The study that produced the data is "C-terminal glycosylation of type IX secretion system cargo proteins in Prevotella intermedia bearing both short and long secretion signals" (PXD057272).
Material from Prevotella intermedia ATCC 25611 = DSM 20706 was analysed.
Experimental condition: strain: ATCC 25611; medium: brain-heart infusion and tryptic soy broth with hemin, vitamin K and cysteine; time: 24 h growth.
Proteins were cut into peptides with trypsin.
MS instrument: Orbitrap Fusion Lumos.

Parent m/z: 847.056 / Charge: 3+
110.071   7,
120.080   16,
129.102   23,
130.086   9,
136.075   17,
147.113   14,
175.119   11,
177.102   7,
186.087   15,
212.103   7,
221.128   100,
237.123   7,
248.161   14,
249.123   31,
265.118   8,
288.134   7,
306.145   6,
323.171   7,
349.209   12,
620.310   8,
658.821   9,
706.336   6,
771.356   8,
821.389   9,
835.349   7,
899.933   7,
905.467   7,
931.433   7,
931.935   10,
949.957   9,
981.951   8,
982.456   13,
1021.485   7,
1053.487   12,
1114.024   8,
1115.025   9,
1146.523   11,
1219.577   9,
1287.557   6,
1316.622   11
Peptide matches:
  TFGQE[Methyl]TGYTWDNRPM[Oxidation]FTQTTK (fair)
Observed mass: 2538.146 Da
Peaks accounted for:
immonium F	120.080
y1-H2O	129.102
y1-NH3	130.086
immonium Y	136.075
y1	147.113
internal GQ	186.087
a2	221.128
internal YT-CO	237.123
y2	248.161
b2	249.123
internal YT	265.118
b3-H2O	288.134
b3	306.145
y3	349.209
y10++	620.310
y13++	821.389
y15++	931.433
y15++ M+1	931.935
y16-CH4SO++	949.957
y16++	981.951
y16++ M+1	982.456
y17-CH4SO++	1021.485
y17++	1053.487